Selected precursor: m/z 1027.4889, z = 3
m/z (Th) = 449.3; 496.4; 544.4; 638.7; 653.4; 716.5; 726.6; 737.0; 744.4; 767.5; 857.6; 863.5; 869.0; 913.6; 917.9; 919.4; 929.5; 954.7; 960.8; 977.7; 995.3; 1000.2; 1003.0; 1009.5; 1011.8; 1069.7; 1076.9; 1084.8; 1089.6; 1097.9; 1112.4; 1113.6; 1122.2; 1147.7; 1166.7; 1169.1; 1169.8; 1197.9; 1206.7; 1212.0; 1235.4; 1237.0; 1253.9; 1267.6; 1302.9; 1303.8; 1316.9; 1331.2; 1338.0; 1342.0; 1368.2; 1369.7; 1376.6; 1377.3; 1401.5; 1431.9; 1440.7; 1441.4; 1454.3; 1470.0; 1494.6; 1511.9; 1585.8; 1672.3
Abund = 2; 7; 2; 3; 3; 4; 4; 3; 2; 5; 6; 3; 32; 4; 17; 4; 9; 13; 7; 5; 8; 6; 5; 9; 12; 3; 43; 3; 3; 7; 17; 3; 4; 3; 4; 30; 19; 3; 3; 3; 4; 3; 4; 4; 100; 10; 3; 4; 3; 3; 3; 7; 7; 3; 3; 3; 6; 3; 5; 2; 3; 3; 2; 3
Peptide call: TVEFPGINAPFPENADEWLWEAAPSHR - strong
Mods: none | Calculated mass: 3079.4464 Da | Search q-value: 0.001 | Neutral mass: 3079.445 Da
Assigned peaks:
496.4: y4
744.4: b7
767.5: y7
869.0: y23³⁺
917.9: y24³⁺
929.5: b9
954.7: y16²⁺
1009.5: b10-NH3
1076.9: y18²⁺
1112.4: y19²⁺
1169.1: y20²⁺
1302.9: y23²⁺
1440.7: y25²⁺

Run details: Sample organism: Arabidopsis thaliana. The digestion used trypsin. The spectra were recorded on LTQ Orbitrap Velos. Expect fragment mass errors of up to 0.5 m/z.